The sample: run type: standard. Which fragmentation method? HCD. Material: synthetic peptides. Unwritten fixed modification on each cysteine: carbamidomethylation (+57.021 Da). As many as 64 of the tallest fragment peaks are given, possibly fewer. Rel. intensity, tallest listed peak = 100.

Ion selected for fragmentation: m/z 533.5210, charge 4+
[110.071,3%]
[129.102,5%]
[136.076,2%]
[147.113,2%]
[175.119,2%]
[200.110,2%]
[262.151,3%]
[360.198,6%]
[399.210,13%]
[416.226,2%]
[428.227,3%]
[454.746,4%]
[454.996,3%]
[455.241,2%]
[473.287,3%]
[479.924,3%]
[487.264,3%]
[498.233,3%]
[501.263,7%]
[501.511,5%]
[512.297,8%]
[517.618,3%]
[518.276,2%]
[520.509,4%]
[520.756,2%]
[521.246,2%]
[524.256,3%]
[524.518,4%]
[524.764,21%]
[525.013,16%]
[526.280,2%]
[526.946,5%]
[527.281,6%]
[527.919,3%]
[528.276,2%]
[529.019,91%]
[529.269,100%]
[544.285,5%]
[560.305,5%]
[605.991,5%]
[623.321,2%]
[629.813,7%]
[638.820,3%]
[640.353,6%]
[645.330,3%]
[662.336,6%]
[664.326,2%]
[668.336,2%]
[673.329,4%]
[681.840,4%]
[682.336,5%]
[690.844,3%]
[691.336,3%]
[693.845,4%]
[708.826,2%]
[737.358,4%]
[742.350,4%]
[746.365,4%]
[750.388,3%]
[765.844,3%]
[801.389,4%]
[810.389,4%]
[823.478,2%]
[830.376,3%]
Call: EGEHQLPRTLDSQQLHSR 99%
Modifications: none
Molecular formula: C88H143N31O31
Precursor error: -0.8 ppm
Precursor neutral mass: 2130.055 Da
Fragment matches:
[110.071,3%] <imm H>
[129.102,5%] <unknown>
[136.076,2%] <unknown>
[147.113,2%] <unknown>
[175.119,2%] <y1>
[200.110,2%] <y3++>
[262.151,3%] <y2>
[360.198,6%] <unknown>
[399.210,13%] <y3>
[416.226,2%] <unknown>
[428.227,3%] <y7++>
[454.746,4%] <y15++++>
[454.996,3%] <y15++++ 13C>
[455.241,2%] <unknown>
[473.287,3%] <unknown>
[479.924,3%] <y12+++>
[487.264,3%] <unknown>
[498.233,3%] <unknown>
[501.263,7%] <y17++++>
[501.511,5%] <y17++++ 13C>
[512.297,8%] <y4>
[517.618,3%] <y13+++>
[518.276,2%] <unknown>
[520.509,4%] <unknown>
[520.756,2%] <unknown>
[521.246,2%] <unknown>
[524.256,3%] <unknown>
[524.518,4%] <unknown>
[524.764,21%] <b9++>
[525.013,16%] <unknown>
[526.280,2%] <unknown>
[526.946,5%] <unknown>
[527.281,6%] <unknown>
[527.919,3%] <unknown>
[528.276,2%] <unknown>
[529.019,91%] <precursor-H2O++++>
[529.269,100%] <precursor-NH3++++>
[544.285,5%] <unknown>
[560.305,5%] <y14+++>
[605.991,5%] <y15+++>
[623.321,2%] <y5-NH3>
[629.813,7%] <b11-H2O++>
[638.820,3%] <b11++>
[640.353,6%] <y5>
[645.330,3%] <unknown>
[662.336,6%] <y11-NH3++>
[664.326,2%] <unknown>
[668.336,2%] <unknown>
[673.329,4%] <b12-H2O++>
[681.840,4%] <unknown>
[682.336,5%] <b12++>
[690.844,3%] <unknown>
[691.336,3%] <unknown>
[693.845,4%] <unknown>
[708.826,2%] <unknown>
[737.358,4%] <b13-H2O++>
[742.350,4%] <unknown>
[746.365,4%] <b13++>
[750.388,3%] <unknown>
[765.844,3%] <unknown>
[801.389,4%] <b14-H2O++>
[810.389,4%] <b14++>
[823.478,2%] <unknown>
[830.376,3%] <unknown>